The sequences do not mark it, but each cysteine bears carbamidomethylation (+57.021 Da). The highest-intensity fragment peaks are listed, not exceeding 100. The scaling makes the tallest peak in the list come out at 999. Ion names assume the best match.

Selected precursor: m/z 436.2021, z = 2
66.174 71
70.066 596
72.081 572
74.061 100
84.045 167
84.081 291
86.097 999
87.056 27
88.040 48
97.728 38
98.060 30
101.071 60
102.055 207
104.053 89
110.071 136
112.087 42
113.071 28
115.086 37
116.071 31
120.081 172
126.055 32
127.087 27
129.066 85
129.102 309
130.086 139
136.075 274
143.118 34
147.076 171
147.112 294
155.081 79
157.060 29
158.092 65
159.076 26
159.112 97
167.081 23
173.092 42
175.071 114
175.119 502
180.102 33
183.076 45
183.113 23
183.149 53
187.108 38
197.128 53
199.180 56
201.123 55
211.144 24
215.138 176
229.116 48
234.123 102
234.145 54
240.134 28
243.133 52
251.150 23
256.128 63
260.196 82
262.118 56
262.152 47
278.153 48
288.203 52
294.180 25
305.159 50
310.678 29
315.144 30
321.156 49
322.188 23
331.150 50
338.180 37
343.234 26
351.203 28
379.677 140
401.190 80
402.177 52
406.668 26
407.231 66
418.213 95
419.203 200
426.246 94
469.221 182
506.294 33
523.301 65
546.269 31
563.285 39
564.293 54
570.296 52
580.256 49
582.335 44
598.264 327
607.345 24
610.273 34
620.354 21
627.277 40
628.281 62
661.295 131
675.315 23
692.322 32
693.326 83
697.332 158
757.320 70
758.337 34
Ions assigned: y1 = 175.119; y2 = 338.180; y3 = 469.221; y4 = 598.264; y5 = 697.332; b2 = 175.071; y1-NH3 = 158.092; y2-NH3 = 321.156; y4-H2O = 580.256; b2-H2O = 157.060; b3-H2O = 256.128; a2 = 147.076; immonium V = 72.081; immonium E-H2O = 84.045; immonium E = 102.055; immonium M = 104.053; immonium R-NH3 = 112.087; immonium Y = 136.075
Peptide candidates:
1. SSVEMYR | confident, 99%
Monoisotopic mass: 870.3906 Da
Precursor error: -1.0 ppm
Explained intensity: 31%
Bonds covered: 5 of 6
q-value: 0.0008
Order taken from the database: none

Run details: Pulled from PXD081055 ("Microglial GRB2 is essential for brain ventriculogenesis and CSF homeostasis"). The sample originates from Mus musculus. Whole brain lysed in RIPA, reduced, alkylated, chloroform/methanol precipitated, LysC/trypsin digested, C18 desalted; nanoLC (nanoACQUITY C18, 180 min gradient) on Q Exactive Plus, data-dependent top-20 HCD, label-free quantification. Sample conditions: material: whole brain; genotype: wild type (Grb2 fl/fl control). The digest was prepared with trypsin. Which instrument and fragmentation? Q Exactive Plus and HCD.